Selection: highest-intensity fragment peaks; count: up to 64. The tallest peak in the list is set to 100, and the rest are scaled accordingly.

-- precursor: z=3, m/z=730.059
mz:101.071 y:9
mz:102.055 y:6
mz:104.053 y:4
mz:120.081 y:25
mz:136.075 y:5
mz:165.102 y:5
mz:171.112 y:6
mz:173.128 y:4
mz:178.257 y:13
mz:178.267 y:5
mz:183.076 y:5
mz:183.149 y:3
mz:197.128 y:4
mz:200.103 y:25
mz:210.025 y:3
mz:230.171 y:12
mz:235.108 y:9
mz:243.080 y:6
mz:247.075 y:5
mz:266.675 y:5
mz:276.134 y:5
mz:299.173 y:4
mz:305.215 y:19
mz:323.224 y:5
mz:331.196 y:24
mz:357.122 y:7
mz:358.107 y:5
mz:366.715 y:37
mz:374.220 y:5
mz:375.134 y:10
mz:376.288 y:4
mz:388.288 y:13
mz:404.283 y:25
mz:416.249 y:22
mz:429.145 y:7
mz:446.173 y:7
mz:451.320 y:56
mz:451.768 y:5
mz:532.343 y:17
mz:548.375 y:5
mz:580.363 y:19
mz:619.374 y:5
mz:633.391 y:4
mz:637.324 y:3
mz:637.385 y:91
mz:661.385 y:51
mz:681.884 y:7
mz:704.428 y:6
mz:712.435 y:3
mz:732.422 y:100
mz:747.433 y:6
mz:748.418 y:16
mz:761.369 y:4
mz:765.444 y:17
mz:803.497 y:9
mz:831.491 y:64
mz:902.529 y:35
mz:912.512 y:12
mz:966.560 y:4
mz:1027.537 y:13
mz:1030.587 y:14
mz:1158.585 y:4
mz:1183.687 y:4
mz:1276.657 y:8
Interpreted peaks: 101.071 imm(Q); 102.055 imm(E); 104.053 imm(M); 120.081 imm(F); 171.112 internal-AV; 200.103 internal-AQ; 247.075 internal-MD; 276.134 internal-FQ; 299.173 internal-VAQ; 305.215 cleaved tag; 374.220 y4-H2O^2; 375.134 internal-QMD; 376.288 a1; 404.283 b1; 446.173 internal-AQMD; 451.320 y1; 532.343 b2; 580.363 y2; 619.374 y3-H2O; 633.391 a3; 637.385 y3; 661.385 b3; 704.428 a4; 732.422 b4; 747.433 y4-H2O; 748.418 y4-NH3; 765.444 y4; 803.497 a5; 831.491 b5; 902.529 b6; 912.512 y5; 1027.537 y6; 1030.587 b7; 1158.585 y7; 1276.657 b9
Likeliest peptide: [+304.2071]-VQEAVAQMDFQGEK[+304.2071] [secure, 99%]
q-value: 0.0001
Order not shown by the fragments: none

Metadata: Species sampled: Mus musculus. Sample details: material: heart. Cleaved with trypsin. Mass spectrometer Orbitrap Fusion Lumos, fragmentation HCD.